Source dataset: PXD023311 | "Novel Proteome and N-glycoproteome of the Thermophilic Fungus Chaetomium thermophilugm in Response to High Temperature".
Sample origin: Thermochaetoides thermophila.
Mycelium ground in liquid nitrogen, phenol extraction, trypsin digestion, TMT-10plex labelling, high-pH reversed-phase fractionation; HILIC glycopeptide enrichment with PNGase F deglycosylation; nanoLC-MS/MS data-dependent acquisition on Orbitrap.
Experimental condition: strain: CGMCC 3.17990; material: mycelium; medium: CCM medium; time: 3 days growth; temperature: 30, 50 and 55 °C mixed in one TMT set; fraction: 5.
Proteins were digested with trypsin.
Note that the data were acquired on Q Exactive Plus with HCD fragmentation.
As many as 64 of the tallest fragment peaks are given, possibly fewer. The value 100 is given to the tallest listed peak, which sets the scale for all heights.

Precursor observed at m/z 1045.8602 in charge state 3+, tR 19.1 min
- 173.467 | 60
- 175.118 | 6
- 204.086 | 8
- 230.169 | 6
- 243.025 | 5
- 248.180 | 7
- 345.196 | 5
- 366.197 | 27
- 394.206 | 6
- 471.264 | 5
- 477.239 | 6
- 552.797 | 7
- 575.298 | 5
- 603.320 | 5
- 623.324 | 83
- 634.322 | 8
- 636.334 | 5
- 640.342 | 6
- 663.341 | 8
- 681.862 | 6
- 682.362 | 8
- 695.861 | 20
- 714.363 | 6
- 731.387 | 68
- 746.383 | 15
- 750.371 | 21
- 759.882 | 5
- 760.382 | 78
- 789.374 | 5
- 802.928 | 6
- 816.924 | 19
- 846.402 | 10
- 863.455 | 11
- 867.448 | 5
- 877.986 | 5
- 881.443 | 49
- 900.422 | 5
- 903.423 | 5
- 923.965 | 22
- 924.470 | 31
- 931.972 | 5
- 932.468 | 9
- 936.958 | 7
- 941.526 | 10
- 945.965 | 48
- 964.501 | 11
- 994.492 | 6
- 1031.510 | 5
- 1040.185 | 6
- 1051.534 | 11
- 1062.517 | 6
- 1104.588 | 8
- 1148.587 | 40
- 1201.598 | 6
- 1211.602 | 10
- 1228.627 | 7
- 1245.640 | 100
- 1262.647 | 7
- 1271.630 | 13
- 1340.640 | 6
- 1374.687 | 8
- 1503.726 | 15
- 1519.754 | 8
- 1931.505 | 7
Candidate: [TMT6plex]-RTEDPIYTGQEIEEPPSTISSVNTSR
ID confidence: 99%
Not ruled out: nothing close
Intensity explained: 70%
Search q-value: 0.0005
Source protein: LEM-like domain-containing protein (CTHT_0059670, G0SET8)
Position in protein: 250-275
Organism: Chaetomium thermophilum
Stretches of unproven order: R1-D4, P5-I6, S21-V22, N23-S25
Explained peaks:
y1 175.118
y4 477.239
y6 663.341
y7 750.371
y8 863.455
y9 964.501
y10 1051.534
y11 1148.587
y12 1245.640
y12^2 623.324
y13 1374.687
y14 1503.726
b4 731.387
b4^2 366.197
b6 941.526
b6^2 471.264
b7 1104.588
b7^2 552.797
b8^2 603.320
b9 1262.647
b10^2 695.861
b11 1519.754
b11^2 760.382
b12^2 816.924
b13^2 881.443
b14^2 945.965
b15^2 994.492
b4-17 714.363
b14-18^2 936.958
b21-18^2 1271.630
precursor-17^3 1040.185
cleaved tag 230.169